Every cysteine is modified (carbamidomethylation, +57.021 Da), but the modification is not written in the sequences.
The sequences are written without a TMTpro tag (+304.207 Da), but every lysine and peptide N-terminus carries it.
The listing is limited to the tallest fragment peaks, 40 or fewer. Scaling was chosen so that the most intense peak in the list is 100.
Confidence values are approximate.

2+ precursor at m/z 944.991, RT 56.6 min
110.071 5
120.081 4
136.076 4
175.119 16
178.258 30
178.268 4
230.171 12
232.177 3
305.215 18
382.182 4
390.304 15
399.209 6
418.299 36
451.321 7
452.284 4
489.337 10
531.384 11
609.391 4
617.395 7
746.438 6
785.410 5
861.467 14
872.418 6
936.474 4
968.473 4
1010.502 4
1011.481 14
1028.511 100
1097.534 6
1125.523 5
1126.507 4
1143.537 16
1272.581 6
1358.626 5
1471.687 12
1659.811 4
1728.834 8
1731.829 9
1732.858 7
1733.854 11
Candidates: {"LAQEN[+0.9840]GWGVMVSHR": "very high, 99%"}
Modified residues: deamidation on N5 | Formula: C76[13C]7H130N22[15N]2O24S | Backbone bonds with an ion: 8 of 13 | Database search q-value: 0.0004 | Protein: Gamma-enolase (Eno2, P17183) | Protein positions: 359-372 | Species: Mus musculus | Neutral mass: 1887.967 Da
Interpreted peaks: [(110.071, "Imm-H"), (175.119, "y1+"), (305.215, "whole tag"), (382.182, "y3-NH3+"), (390.304, "a1+"), (399.209, "y3+"), (418.299, "b1+"), (489.337, "b2+"), (617.395, "b3+"), (746.438, "b4+"), (785.410, "y7+"), (861.467, "b5+"), (936.474, "p-NH3++"), (1010.502, "y9-H2O+"), (1011.481, "y9-NH3+"), (1028.511, "y9+"), (1125.523, "y10-H2O+"), (1126.507, "y10-NH3+"), (1143.537, "y10+"), (1272.581, "y11+"), (1471.687, "y13+")]

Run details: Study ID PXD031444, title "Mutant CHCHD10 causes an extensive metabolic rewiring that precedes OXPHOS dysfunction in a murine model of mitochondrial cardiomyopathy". Organism(s): Mus musculus. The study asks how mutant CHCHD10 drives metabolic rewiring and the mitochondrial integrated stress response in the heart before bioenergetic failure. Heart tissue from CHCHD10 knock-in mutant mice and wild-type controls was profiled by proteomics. Experimental condition: material: heart. The proteins underwent trypsin digestion. Instrument: Orbitrap Fusion Lumos; fragmentation: HCD.